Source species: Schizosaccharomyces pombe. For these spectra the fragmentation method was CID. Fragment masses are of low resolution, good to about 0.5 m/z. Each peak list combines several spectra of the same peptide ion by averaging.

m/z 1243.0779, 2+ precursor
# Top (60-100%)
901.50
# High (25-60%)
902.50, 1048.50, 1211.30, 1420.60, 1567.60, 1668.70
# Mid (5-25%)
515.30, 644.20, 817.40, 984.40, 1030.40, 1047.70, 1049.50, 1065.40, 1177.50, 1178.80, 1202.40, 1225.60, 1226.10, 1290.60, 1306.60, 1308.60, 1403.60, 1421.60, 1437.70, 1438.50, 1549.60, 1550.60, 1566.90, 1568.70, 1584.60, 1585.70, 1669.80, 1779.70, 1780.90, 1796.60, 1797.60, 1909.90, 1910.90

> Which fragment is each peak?
m/z 515.30: y4
m/z 644.20: y5
m/z 901.50: y7
m/z 1048.50: y8
m/z 1177.50: y9
m/z 1306.60: y10
m/z 1420.60: y11
m/z 1567.60: y12
m/z 1668.70: y13
m/z 1796.60: y14
m/z 1909.90: y15
m/z 817.40: b7
m/z 1065.40: b9
m/z 1308.60: b11
m/z 1437.70: b12
m/z 1584.60: b13
m/z 1030.40: y8-18
m/z 1403.60: y11-17
m/z 1549.60: y12-18
m/z 1550.60: y12-17
m/z 1779.70: y14-17
m/z 1047.70: b9-18
m/z 1290.60: b11-18
m/z 902.50: y7 isotope
m/z 1049.50: y8 isotope
m/z 1421.60: y11 isotope
m/z 1438.50: b12 isotope
m/z 1568.70: y12 isotope
m/z 1585.70: b13 isotope
m/z 1669.80: y13 isotope
m/z 1797.60: y14 isotope
m/z 1910.90: y15 isotope

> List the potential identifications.
VGQQYLQTFNEEM[Oxidation]PC[Carbamidomethyl]EQLVR
Match confidence: 0.99

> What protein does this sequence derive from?
Probable proteasome subunit alpha type-3 (SPAC13C5.01c, Q09682), residues 93 to 112.

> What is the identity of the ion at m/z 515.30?
The peak at m/z 515.30 is y4: the last 4 residues (QLVR), charge 1+.